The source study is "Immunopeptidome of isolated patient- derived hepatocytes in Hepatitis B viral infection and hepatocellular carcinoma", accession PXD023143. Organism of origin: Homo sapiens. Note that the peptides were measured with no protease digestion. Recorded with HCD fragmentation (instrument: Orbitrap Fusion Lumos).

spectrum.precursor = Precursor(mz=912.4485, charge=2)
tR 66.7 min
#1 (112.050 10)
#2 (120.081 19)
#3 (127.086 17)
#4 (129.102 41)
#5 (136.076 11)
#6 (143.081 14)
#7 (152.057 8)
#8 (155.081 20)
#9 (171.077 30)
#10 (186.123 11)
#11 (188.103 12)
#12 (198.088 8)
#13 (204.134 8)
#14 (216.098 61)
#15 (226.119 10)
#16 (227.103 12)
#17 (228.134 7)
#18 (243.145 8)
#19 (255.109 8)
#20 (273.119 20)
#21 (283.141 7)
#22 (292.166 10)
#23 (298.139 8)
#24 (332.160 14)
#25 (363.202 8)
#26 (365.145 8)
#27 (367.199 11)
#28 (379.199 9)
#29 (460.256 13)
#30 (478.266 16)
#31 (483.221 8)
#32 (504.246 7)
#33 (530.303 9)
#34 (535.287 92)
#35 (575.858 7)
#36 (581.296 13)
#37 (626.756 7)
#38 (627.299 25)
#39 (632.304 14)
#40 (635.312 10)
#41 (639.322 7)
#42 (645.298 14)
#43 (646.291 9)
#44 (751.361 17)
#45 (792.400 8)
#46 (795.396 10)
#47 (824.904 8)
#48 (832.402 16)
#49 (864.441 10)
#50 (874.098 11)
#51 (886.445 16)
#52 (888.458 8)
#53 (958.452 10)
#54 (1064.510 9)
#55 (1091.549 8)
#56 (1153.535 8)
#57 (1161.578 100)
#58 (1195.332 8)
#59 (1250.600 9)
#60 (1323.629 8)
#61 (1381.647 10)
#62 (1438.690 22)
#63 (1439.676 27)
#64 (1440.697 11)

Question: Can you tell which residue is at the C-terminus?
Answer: It is glycine (G).

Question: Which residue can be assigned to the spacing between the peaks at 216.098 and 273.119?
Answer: A residue mass of 57.021, that of glycine (G), matches the observed gap of 57.021.

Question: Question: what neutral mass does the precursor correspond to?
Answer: It comes to 1822.882 Da, via (m/z − 1.00728) × 2.

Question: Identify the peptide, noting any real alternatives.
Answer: {"NTGLGGYPEAITDPAYKG": "almost certain, 99%"}

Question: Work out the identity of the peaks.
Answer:
204.134 y2
367.199 y3
535.287 y5
751.361 y7
864.441 y8
1064.510 y10
1161.578 y11
581.296 y11^2
1381.647 y13
1438.690 y14
216.098 b2
273.119 b3
186.123 y2-H2O
632.304 y6-H2O
198.088 b2-H2O
255.109 b3-H2O
483.221 b6-NH3
645.298 b7-H2O
646.291 b7-NH3
1439.676 b15-H2O
188.103 a2
227.103 int. PE
228.134 int. GLG
292.166 int. YK
298.139 int. PEA
332.160 int. PAY
363.202 int. AYK
460.256 int. PAYK
627.299 int. PEAITD
136.076 imm. Y

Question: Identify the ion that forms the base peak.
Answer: The peak at m/z 1161.578 comes from y11, that is, the last 11 residues (PEAITDPAYKG), charge 1+.

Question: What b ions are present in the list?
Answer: b2 and b3.

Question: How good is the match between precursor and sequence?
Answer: The mass error is +4.8 ppm, as the calculated m/z is 912.4441.

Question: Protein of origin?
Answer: Carbamoyl-phosphate synthase [ammonia], mitochondrial (CPS1, P31327), residues 74 to 91.